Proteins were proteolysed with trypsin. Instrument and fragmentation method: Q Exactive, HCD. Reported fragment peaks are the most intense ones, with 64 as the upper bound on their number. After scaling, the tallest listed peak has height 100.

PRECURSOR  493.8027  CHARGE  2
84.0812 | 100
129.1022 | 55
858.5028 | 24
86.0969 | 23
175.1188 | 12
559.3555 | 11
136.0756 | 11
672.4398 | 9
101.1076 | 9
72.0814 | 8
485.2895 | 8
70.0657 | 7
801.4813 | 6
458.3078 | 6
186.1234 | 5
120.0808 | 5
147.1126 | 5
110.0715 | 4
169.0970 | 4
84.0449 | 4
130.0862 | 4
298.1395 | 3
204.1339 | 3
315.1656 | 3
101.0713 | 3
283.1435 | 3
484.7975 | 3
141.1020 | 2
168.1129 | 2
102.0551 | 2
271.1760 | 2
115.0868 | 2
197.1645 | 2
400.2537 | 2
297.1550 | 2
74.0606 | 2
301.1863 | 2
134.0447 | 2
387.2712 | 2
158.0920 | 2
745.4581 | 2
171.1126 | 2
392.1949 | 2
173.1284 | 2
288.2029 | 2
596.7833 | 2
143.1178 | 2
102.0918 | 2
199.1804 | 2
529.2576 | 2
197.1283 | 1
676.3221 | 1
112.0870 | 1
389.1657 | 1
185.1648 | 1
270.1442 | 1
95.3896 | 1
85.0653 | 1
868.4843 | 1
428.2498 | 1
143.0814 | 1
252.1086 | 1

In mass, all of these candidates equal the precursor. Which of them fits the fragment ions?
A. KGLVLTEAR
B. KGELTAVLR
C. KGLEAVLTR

The answer is B.

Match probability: 99%
Peak assignments:
84.0812 → imm. K-17
858.5028 → y8
86.0969 → imm. L/I
175.1188 → y1
559.3555 → y5
672.4398 → y6
101.1076 → a1
72.0814 → imm. V
485.2895 → precursor-17^2
801.4813 → y7
458.3078 → y4
186.1234 → b2
169.0970 → b2-17
84.0449 → imm. E-18
298.1395 → b3-17
315.1656 → b3
484.7975 → precursor-18^2
168.1129 → b2-18
102.0551 → imm. E
271.1760 → y2-17
400.2537 → a4
297.1550 → b3-18
74.0606 → imm. T
387.2712 → y3
158.0920 → y1-17
288.2029 → y2
112.0870 → imm. R-17
428.2498 → b4